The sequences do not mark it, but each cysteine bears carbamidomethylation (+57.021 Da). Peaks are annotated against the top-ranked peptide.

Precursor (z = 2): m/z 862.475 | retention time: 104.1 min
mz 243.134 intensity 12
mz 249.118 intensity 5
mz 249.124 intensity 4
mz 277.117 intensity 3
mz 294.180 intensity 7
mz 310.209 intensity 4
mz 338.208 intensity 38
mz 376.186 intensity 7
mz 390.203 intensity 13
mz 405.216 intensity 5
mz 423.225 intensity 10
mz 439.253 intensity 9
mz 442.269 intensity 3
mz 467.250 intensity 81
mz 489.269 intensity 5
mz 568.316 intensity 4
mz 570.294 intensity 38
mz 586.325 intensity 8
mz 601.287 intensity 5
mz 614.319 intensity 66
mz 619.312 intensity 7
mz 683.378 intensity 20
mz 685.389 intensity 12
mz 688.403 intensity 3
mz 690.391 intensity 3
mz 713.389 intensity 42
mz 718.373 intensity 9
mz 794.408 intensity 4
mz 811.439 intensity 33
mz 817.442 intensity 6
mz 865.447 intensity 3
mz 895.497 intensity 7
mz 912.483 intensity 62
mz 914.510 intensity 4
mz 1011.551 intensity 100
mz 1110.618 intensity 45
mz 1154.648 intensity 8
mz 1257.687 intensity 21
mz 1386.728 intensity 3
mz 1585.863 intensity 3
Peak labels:
y2 294.180
y3 423.225
y4 570.294
y5 683.378
y6 811.439
y7 912.483
y8 1011.551
y9 1110.618
y10 1257.687
y11 1386.728
b3 338.208
b4 467.250
b5 614.319
b6 713.389
b10 1154.648
y3-H2O 405.216
y6-NH3 794.408
b8-H2O 895.497
a3 310.209
a4 439.253
a5 586.325
a6 685.389
LE internal 243.134
EF-CO internal 249.124
EF internal 277.117
EFV internal 376.186
LEF internal 390.203
VTQL internal 442.269
LEFV internal 489.269
Likeliest peptide: [Gln->pyro-Glu]-QILEFVVTQLFEFK
Reliability: 99%
Could also be: none
Monoisotopic mass: 1722.9233 Da
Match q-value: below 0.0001
Observed mass: 1722.935 Da
Residues whose order the peaks leave open: Q1-L3, F13-K14

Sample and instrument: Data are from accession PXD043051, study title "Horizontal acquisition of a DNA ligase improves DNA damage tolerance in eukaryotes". The material is from Adineta vaga. Sample details: material: whole animal soluble protein extract. Digestion: trypsin. MS used: timsTOF Pro.